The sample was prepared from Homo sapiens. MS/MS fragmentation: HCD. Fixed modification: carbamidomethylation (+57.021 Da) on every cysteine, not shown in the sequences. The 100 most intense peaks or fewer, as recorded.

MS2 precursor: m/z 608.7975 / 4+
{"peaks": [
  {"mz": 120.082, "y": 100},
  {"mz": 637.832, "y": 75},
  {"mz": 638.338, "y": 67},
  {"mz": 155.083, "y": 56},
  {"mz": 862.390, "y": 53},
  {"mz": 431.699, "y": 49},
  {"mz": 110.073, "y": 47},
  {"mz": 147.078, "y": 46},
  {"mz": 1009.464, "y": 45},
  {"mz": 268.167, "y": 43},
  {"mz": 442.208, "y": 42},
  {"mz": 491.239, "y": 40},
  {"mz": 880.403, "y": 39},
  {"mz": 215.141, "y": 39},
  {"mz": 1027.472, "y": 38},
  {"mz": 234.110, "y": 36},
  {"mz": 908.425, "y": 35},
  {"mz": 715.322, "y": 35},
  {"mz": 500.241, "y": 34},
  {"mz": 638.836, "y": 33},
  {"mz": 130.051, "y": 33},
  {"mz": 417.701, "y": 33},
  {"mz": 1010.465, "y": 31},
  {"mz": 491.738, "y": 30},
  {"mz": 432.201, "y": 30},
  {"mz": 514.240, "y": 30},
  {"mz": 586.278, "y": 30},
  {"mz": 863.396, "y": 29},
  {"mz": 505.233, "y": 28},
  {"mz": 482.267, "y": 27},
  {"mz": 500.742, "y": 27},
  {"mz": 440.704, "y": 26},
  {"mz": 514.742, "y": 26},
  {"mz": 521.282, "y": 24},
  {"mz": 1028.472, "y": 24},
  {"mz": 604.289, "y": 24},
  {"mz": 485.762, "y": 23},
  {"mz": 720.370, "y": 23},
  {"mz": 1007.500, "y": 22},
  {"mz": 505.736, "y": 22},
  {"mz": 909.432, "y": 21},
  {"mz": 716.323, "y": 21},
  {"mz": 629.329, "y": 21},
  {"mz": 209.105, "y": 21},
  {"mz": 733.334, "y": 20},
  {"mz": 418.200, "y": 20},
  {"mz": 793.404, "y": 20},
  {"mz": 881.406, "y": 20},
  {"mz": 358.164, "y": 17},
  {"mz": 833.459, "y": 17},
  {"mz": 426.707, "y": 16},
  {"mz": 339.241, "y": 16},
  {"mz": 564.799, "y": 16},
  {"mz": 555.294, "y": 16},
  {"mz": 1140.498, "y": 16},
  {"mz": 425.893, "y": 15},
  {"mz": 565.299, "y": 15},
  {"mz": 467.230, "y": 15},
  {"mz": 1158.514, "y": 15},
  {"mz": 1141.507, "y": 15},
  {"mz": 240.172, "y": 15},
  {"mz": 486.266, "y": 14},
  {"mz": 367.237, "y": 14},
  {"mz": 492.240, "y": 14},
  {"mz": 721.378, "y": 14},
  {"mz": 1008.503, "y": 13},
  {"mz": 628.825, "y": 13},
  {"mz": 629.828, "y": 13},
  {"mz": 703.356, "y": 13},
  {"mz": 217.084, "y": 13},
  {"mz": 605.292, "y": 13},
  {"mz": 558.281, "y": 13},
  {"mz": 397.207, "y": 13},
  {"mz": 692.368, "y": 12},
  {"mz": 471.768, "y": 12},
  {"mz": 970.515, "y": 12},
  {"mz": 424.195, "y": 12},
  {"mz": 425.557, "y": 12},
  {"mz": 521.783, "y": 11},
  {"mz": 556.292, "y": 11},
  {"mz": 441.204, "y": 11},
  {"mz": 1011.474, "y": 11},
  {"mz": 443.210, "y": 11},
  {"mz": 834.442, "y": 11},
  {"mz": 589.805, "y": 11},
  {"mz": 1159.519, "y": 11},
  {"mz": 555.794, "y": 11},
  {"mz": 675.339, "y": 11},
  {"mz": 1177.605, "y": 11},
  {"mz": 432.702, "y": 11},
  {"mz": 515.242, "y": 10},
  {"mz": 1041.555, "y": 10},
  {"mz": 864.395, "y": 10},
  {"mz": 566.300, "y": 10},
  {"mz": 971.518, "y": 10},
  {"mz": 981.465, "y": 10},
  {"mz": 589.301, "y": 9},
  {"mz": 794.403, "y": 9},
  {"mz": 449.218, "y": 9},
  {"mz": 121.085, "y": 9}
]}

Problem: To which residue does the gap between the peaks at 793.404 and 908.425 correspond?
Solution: Measured gap 115.021 versus residue mass 115.027: a match to aspartate (D).

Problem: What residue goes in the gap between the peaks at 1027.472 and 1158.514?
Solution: Taking the difference yields 131.042, in agreement with methionine (M), residue mass 131.040.

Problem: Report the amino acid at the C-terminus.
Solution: That is glutamine (Q).

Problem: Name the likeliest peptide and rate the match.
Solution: ELSHHEFFMPGLVDTHIHASQ
Confidence in the match: 99%

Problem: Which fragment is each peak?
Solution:
110.073	H immonium
120.082	F immonium
121.085	F immonium M+1
130.051	y1-NH3
147.078	y1
155.083	int(PG)
209.105	int(HA)
215.141	a2
217.084	y2-NH3
234.110	y2
268.167	int(PGL)
358.164	b6-H2O^2+
367.237	int(PGLV)
397.207	y7^2+
424.195	y4-H2O
425.557	y12^3+
425.893	y12^3+ M+1
431.699	b7-H2O^2+
432.201	b7-H2O^2+ M+1
432.702	b7-H2O^2+ M+2
440.704	b7^2+
441.204	b7^2+ M+1
442.208	y4
443.210	y4 M+1
449.218	b4-H2O
467.230	b4
482.267	int(PGLVD)
505.233	b8-H2O^2+
505.736	b8-H2O^2+ M+1
514.240	b8^2+
514.742	b8^2+ M+1
515.242	b8^2+ M+2
555.294	y5
586.278	b5-H2O
589.301	y11^2+
589.805	y11^2+ M+1
604.289	b5
605.292	b5 M+1
628.825	y12-H2O^2+
637.832	y12^2+
638.338	y12^2+ M+1
638.836	y12^2+ M+2
703.356	y13^2+
715.322	b6-H2O
716.323	b6-H2O M+1
733.334	b6
793.404	y7
794.403	y7 M+1
862.390	b7-H2O
863.396	b7-H2O M+1
864.395	b7-H2O M+2
880.403	b7
881.406	b7 M+1
908.425	y8
909.432	y8 M+1
1007.500	y9
1008.503	y9 M+1
1009.464	b8-H2O
1010.465	b8-H2O M+1
1011.474	b8-H2O M+2
1027.472	b8
1028.472	b8 M+1
1140.498	b9-H2O
1141.507	b9-H2O M+1
1158.514	b9
1159.519	b9 M+1
1177.605	y11